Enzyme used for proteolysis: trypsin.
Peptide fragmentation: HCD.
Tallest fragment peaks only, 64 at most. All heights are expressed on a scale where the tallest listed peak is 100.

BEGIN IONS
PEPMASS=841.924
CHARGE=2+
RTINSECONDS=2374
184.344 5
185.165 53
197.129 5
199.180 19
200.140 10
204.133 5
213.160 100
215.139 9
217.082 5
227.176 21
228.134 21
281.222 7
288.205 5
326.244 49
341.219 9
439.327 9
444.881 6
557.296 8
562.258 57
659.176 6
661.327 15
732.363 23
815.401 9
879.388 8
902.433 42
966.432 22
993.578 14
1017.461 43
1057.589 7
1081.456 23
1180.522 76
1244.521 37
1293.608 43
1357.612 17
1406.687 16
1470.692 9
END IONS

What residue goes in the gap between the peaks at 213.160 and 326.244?
The distance between the peaks is 113.084, which fits the residue mass of leucine or isoleucine (L/I), 113.084.

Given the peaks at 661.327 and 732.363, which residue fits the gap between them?
A gap of 71.036 fits alanine (A), residue mass 71.037.

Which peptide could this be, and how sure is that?
VIILYDSM[Oxidation]AVGGSADR
Estimated confidence: very high

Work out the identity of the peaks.
185.165 a2, 199.180 internal II-CO, 213.160 b2, 227.176 internal II, 228.134 internal AVG, 326.244 b3, 439.327 b4, 562.258 y6, 661.327 y7, 732.363 y8, 815.401 y9-CH4SO, 902.433 y10-CH4SO, 966.432 y10, 1017.461 y11-CH4SO, 1057.589 b10-CH4SO, 1081.456 y11, 1180.522 y12-CH4SO, 1244.521 y12, 1293.608 y13-CH4SO, 1357.612 y13, 1406.687 y14-CH4SO, 1470.692 y14

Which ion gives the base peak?
m/z: 213.160 | Ion: b2 | Description: the first 2 residues (VI), charge 1+

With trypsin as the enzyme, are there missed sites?
The peptide contains none.